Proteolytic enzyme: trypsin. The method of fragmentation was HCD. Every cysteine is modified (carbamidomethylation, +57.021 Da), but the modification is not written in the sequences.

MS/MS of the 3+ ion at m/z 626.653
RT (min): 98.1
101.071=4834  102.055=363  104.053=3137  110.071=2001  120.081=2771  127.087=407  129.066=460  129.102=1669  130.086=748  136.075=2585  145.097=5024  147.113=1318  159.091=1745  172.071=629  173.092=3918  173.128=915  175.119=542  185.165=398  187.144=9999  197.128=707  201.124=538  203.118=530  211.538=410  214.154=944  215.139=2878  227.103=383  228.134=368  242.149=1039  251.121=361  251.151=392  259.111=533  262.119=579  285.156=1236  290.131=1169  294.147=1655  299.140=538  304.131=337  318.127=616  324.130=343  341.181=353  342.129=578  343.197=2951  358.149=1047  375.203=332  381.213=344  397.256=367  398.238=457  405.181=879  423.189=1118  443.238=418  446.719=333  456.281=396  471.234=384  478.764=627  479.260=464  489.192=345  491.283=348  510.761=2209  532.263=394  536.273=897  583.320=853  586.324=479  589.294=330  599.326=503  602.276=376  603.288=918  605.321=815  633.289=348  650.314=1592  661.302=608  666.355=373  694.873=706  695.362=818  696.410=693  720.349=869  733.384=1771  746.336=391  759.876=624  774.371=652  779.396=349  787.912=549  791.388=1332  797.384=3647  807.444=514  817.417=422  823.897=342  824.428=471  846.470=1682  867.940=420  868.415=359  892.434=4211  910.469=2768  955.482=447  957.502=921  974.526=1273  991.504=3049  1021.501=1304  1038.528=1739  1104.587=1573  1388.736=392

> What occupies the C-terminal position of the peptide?
Residue: lysine (K).

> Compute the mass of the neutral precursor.
The value is 1876.937 Da, the product of (m/z − 1.00728) and 3.

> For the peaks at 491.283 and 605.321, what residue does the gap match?
The distance between the peaks is 114.038, which fits the residue mass of asparagine (N), 114.043.

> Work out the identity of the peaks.
y1 +K (147.113), y4 +SKE (491.283), y5 +N (605.321), y6 +D (720.349), y7 +A (791.388), y8 +T (892.434), y8^2 (446.719), y9 +V (991.504), y10 +L (1104.587), y12^2 +NL (666.355), y13 +G (1388.736), y13^2 (694.873), y14^2 +W (787.912), b2 +TA (173.092), b3 +M (304.131), y1-H2O (129.102), y1-NH3 (130.086), y14-NH3^2 (779.396), a2 (145.097), internal GNL (285.156), internal WGN (358.149), internal GNLL (398.238), internal WGNL (471.234), internal MWGN (489.192), immonium E (102.055), immonium M (104.053), immonium W (159.091)

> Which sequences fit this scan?
TAMWGNLLVTADNSKEK [99%]

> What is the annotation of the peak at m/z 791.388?
The peak at m/z 791.388 comes from y7, that is, the last 7 residues (ADNSKEK), charge 1+.